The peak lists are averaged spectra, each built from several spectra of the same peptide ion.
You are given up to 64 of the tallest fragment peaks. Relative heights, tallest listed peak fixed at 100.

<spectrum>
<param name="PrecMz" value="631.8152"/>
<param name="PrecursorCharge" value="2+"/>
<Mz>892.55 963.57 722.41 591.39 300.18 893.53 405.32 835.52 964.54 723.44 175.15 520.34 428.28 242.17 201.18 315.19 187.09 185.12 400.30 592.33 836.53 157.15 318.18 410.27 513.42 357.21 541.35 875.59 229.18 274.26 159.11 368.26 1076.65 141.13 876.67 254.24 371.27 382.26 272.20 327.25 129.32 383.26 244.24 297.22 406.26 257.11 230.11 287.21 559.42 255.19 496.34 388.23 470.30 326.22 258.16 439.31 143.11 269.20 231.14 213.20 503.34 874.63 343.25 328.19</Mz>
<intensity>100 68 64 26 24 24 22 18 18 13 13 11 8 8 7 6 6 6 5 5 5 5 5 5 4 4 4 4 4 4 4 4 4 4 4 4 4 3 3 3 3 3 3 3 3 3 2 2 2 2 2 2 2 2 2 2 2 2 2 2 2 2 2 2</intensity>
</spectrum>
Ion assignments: 175.15 -> y1 +R; 274.26 -> y2 +V; 405.32 -> y3 +M; 520.34 -> y4 +D; 591.39 -> y5 +A; 722.41 -> y6 +M; 835.52 -> y7 +L; 892.55 -> y8 +G; 963.57 -> y9 +A; 1076.65 -> y10 +I; 187.09 -> b2 +AD; 300.18 -> b3 +I; 371.27 -> b4 +A; 428.28 -> b5 +G; 541.35 -> b6 +L; 157.15 -> y1-H2O; 388.23 -> y3-NH3; 503.34 -> y4-NH3; 874.63 -> y8-H2O; 875.59 -> y8-NH3; 410.27 -> b5-H2O; 159.11 -> a2; 272.20 -> a3; 343.25 -> a4; 400.30 -> a5; 513.42 -> a6; 406.26 -> y3 M+1; 592.33 -> y5 M+1; 723.44 -> y6 M+1; 836.53 -> y7 M+1; 893.53 -> y8 M+1; 964.54 -> y9 M+1
Putative peptide: ADIAGLMADMVR
Certainty: 0.99
Mods: none | Formula: C52H91N15O17S2 | Calculated mass: 1261.6159 Da | Explained intensity: 82% | Order not shown by the fragments: A1-D2

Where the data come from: The sample material stems from Zea mays. Method used for fragmentation: HCD. The fragment scans are low resolution (about ±0.5 m/z).